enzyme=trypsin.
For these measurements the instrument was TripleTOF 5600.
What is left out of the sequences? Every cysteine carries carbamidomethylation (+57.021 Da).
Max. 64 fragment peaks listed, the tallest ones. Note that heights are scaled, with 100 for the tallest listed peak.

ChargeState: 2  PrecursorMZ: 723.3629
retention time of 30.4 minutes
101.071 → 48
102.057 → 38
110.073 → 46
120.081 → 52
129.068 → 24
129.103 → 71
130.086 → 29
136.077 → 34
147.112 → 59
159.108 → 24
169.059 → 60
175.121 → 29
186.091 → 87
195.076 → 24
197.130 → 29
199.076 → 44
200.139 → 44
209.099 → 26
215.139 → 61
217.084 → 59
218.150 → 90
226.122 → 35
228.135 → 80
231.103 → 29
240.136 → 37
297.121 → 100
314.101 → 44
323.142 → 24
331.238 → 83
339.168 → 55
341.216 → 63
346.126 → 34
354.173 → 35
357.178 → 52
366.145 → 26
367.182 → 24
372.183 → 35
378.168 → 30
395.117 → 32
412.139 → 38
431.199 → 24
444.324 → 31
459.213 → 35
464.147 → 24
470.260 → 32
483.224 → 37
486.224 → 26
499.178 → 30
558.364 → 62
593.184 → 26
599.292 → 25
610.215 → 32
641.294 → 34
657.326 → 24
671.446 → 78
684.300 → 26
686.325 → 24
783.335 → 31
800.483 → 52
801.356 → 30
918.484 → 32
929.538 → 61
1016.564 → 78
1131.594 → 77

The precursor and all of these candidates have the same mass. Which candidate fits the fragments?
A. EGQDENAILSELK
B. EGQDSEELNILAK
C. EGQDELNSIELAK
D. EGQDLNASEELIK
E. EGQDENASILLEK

EGQDSEELNILAK, candidate B.

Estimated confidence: confident
Matched peaks:
297.121 → b3-18
218.150 → y2
331.238 → y3
1016.564 → y9
671.446 → y6
1131.594 → y10
129.103 → y1-18
558.364 → y5
929.538 → y8
169.059 → b2-18
147.112 → y1
339.168 → int ELN-18
800.483 → y7
357.178 → int ELN
101.071 → immonium Q
200.139 → y2-18
412.139 → b4-18
102.057 → a1
459.213 → int SEEL
346.126 → int SEE
470.260 → int ELNI
444.324 → y4
499.178 → b5-18
130.086 → y1-17
486.224 → int EELN